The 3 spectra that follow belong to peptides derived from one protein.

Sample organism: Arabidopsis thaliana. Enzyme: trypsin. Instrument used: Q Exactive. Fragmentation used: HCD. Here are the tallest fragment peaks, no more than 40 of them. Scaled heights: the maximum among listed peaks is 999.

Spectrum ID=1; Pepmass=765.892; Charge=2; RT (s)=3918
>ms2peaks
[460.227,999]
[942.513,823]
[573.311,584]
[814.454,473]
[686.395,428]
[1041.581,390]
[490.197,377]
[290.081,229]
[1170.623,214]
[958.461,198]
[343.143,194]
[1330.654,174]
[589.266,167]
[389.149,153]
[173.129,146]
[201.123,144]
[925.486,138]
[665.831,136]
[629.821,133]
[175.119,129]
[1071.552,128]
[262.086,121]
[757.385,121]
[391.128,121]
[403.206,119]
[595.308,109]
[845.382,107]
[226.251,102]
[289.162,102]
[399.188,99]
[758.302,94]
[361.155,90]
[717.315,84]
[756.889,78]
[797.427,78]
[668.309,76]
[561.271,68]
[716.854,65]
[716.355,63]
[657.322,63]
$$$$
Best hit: VTC[Carbamidomethyl]EVQQLLGNNR
Reliability: 0.99
Runners-up: -
Assignments: y4 = 460.227, y8 = 942.513, y5 = 573.311, y7 = 814.454, y6 = 686.395, y9 = 1041.581, b4 = 490.197, int(C[Carbamidomethyl]E) = 290.081, y10 = 1170.623, b8 = 958.461, b3-H2O = 343.143, y11 = 1330.654, b5 = 589.266, int(C[Carbamidomethyl]EV) = 389.149, a2 = 173.129, b2 = 201.123, y8-NH3 = 925.486, y11 2+ = 665.831, y1 = 175.119, b9 = 1071.552, int(TC[Carbamidomethyl]) = 262.086, p-H2O 2+ iso1 = 757.385, int(TC[Carbamidomethyl]E) = 391.128, y3 = 403.206, b7 = 845.382, y2 = 289.162, b3 = 361.155, p-H2O 2+ = 756.889, y7-NH3 = 797.427, a5 = 561.271, y12 2+ iso1 = 716.854, y12 2+ = 716.355, y11-NH3 2+ = 657.322

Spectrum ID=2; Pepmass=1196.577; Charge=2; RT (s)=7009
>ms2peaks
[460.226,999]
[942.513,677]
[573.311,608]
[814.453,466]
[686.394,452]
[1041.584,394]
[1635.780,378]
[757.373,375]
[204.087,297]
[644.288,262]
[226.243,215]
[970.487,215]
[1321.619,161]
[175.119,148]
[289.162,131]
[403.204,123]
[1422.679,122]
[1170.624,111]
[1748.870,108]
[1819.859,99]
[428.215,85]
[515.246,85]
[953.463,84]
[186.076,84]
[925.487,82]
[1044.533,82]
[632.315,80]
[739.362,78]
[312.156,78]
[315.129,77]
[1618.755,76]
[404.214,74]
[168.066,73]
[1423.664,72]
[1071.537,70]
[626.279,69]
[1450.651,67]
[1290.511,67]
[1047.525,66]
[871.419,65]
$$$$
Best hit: DTLGQEINVTC[Trioxidation]EVQQLLGNNR
Reliability: 0.90
Runners-up: -
Assignments: y4 = 460.226, y8 = 942.513, y5 = 573.311, y7 = 814.453, y6 = 686.394, y9 = 1041.584, y14 = 1635.780, b7 = 757.373, b6 = 644.288, b9 = 970.487, y11 = 1321.619, y1 = 175.119, y2 = 289.162, y3 = 403.204, y12 = 1422.679, y10 = 1170.624, y15 = 1748.870, int(LGQE) = 428.215, b5 = 515.246, b9-NH3 = 953.463, y8-NH3 = 925.487, b7-H2O = 739.362, b3-H2O = 312.156, int(GQE) = 315.129, y14-NH3 = 1618.755, b10 = 1071.537, b6-H2O = 626.279, b13 = 1450.651, b8 = 871.419

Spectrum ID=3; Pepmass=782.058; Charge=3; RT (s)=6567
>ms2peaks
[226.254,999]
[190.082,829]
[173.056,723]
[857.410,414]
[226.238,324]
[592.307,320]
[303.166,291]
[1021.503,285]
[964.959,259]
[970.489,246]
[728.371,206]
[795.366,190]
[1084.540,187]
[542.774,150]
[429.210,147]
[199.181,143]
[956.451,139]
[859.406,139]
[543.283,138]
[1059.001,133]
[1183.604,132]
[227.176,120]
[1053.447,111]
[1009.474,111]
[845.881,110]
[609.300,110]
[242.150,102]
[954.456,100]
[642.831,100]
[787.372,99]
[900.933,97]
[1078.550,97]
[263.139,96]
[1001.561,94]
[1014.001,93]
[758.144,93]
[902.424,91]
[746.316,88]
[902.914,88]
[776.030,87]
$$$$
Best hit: GRDTLGQEINVTC[Carbamidomethyl]EVQQLLGN
Reliability: 0.99
Runners-up: -
Assignments: y2 = 190.082, y2-NH3 = 173.056, b8 = 857.410, b11 2+ = 592.307, y3 = 303.166, b18 2+ = 1021.503, b17 2+ = 964.959, b9 = 970.489, b7 = 728.371, b10 = 1084.540, b10 2+ = 542.774, b8 2+ = 429.210, int(LL-CO) = 199.181, b17-NH3 2+ = 956.451, b5 = 543.283, b11 = 1183.604, int(LL) = 227.176, int(QL) = 242.150, b12 2+ = 642.831, b14 2+ = 787.372, b16 2+ = 900.933, b5-H2O 2+ = 263.139

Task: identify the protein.
ATP synthase subunit beta, chloroplastic (atpB, P19366).

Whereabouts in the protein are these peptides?
GRDTLGQEINVTCEVQQLLGN (51-71), DTLGQEINVTCEVQQLLGNNR (53-73), VTCEVQQLLGNNR (61-73).

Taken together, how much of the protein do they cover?
Residue count: 23 covered of 498 total (5%).